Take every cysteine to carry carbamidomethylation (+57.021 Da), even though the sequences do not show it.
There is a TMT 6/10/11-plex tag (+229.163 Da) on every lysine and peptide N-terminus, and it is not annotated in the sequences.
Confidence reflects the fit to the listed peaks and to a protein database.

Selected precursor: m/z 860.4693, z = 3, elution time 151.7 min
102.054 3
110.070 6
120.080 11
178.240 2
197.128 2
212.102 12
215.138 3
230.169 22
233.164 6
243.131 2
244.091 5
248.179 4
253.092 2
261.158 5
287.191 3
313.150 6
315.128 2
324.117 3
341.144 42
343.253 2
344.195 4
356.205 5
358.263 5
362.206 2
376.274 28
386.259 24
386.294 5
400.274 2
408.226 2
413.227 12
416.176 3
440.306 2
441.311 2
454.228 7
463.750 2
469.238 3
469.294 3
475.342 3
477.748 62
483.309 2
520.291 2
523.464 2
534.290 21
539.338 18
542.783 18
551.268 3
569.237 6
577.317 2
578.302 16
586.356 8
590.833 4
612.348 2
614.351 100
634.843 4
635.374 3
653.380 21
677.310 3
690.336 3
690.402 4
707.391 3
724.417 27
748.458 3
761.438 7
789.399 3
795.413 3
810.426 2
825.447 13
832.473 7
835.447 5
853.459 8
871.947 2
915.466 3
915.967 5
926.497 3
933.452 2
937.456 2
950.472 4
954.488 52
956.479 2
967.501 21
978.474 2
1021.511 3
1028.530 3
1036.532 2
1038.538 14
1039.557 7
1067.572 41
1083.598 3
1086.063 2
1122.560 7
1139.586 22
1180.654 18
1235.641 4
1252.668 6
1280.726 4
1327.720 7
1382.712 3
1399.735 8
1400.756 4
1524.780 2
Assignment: GVPMPNELIFITANEANYK (confident)
Mods: only the fixed ones
Explained intensity: 69%
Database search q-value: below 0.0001
Observed mass: 2578.386 Da
Matched peaks:
102.054,imm(E)
120.080,imm(F)
197.128,int VP
212.102,int PN
215.138,int IT
230.169,whole tag
233.164,int IF-CO
243.131,int EL
244.091,int NE
261.158,int IF
287.191,b1
315.128,int ANE
341.144,int PNE
344.195,int FIT-H2O
358.263,a2
362.206,int FIT
376.274,y1
386.259,b2
416.176,int TANE
454.228,int PNEL
483.309,b3
539.338,y2
569.237,int PMPNE
586.356,a4
614.351,b4
635.374,y3-H2O
653.380,y3
707.391,y4-NH3
724.417,y4
825.447,b6
835.447,y5-H2O
853.459,y5
926.497,a7
937.456,b7-NH3
950.472,y6-NH3
954.488,b7
967.501,y6
1021.511,y7-NH3
1038.538,y7
1067.572,b8
1122.560,y8-NH3
1139.586,y8
1180.654,b9
1235.641,y9-NH3
1252.668,y9
1327.720,b10
1382.712,y10-NH3
1399.735,y10

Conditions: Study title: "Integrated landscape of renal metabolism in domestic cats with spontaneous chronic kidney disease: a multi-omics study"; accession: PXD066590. The sample material stems from Felis catus. Sample conditions: material: kidney cortex. The peptides result from digestion with trypsin. Instrument for these spectra: Orbitrap Fusion Lumos.